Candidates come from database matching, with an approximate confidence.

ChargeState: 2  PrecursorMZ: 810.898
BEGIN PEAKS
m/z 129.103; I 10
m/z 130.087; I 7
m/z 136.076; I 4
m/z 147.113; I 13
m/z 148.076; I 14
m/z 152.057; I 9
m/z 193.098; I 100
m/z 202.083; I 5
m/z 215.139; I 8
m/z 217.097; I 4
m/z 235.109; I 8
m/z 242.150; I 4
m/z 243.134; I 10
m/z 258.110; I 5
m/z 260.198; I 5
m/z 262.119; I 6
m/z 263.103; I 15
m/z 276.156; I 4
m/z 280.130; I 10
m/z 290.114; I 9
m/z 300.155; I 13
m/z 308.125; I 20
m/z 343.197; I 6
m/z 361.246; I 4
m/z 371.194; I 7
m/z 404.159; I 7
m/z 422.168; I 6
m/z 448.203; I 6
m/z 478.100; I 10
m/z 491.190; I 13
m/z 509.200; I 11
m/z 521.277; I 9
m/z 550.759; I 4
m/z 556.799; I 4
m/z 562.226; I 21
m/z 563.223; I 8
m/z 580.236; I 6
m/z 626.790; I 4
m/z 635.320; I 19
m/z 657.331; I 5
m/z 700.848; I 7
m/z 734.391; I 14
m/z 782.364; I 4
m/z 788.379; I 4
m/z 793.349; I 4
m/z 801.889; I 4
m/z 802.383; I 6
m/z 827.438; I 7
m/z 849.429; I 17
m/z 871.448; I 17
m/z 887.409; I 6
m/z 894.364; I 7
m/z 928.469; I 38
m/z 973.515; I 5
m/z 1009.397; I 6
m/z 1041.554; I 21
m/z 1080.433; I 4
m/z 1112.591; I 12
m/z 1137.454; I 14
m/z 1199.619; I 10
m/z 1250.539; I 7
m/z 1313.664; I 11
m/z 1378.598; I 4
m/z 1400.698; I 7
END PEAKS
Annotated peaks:
y1 +K: 147.11
y2 +I: 260.20
y3 +T: 361.25
y4 +C[Carbamidomethyl]: 521.28
y5 +N: 635.32
y6 +V: 734.39
y7 +H: 871.45
y8 +G: 928.47
y9 +L: 1041.55
y10 +A: 1112.59
y10^2: 556.80
y11 +S: 1199.62
y12 +N: 1313.66
y12^2: 657.33
y13 +S: 1400.70
y13^2: 700.85
b2 +[Carbamidomethyl]-YS: 308.13
b3 +N: 422.17
b4 +S: 509.20
b5 +A: 580.24
b8 +LGH: 887.41
b10^2 +VN: 550.76
y1-18: 129.10
y1-17: 130.09
b2-18: 290.11
b3-18: 404.16
b4-18: 491.19
b5-18: 562.23
a1: 193.10
a2: 280.13
prec-18^2: 801.89
prec-17^2: 802.38
int. SN: 202.08
int. TI: 215.14
int. ALG: 242.15
immonium Y: 136.08
Putative peptide: [Carbamidomethyl]-YSNSALGHVNC[Carbamidomethyl]TIK
Est. probability: 0.85
PTMs: carbamidomethylation on the N-terminus and carbamidomethylation on C11
Chemical formula: C68H109N21O23S
Calculated monoisotopic mass: 1619.7726 Da
Explained intensity: 68%
Cleavages seen: 13 of 13
Species: Homo sapiens
Residues the ladder does not order: none

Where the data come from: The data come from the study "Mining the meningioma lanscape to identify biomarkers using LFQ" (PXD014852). In terms of species, the sample is from Homo sapiens. Recorded for this sample: material: brain tumor tissue; clinical group: meningioma. Proteins were digested with trypsin. Mass spectrometer: Q Exactive. Fragmentation method: HCD.